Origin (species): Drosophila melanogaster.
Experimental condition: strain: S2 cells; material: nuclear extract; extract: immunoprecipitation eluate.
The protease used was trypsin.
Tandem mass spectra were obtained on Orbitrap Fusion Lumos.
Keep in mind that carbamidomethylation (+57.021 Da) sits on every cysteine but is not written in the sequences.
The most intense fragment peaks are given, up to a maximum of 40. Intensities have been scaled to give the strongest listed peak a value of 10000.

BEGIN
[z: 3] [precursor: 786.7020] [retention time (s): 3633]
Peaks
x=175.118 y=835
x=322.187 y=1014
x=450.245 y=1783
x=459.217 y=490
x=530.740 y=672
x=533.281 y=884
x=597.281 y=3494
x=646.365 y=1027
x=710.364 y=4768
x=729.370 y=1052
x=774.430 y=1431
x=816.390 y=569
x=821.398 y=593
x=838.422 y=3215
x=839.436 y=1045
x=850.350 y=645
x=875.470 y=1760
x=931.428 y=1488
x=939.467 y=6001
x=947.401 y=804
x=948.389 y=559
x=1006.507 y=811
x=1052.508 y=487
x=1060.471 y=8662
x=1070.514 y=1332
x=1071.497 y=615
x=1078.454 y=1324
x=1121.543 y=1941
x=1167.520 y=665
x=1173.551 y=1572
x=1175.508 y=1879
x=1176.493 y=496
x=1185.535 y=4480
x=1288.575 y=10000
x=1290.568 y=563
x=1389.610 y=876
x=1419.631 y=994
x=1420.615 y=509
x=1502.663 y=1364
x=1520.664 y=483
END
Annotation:
| m/z | ion |
|---|---|
| 175.118 | y1 |
| 322.187 | y2 |
| 450.245 | y3 |
| 530.740 | b9++ |
| 533.281 | y4-CH4SO |
| 597.281 | y4 |
| 646.365 | y5-CH4SO |
| 710.364 | y5 |
| 729.370 | b6 |
| 821.398 | y6-NH3 |
| 838.422 | y6 |
| 875.470 | y7-CH4SO |
| 931.428 | b8 |
| 939.467 | y7 |
| 1006.507 | y8-CH4SO |
| 1052.508 | y8-H2O |
| 1060.471 | b9 |
| 1070.514 | y8 |
| 1121.543 | y9-CH4SO |
| 1167.520 | y9-H2O |
| 1173.551 | b10 |
| 1185.535 | y9 |
| 1288.575 | b11 |
| 1419.631 | b12 |
| 1502.663 | b13-H2O |
| 1520.664 | b13 |
Top candidate: IPHFAYSDEIDMTQLM[Oxidation]QFR (confidence 99%)
PTMs: oxidation on M16; Elemental formula: C105H156N26O32S2; Calculated monoisotopic mass: 2357.0820 Da; Precursor mass error: +0.9 ppm; Share of listed intensity explained: 84%; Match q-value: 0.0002; From protein: Dihydrolipoamide acetyltransferase component of pyruvate dehydrogenase complex (Dbct, Q9VXY3); Taxon: Drosophila melanogaster; Residues the ladder does not order: I1-Y6, S7-D8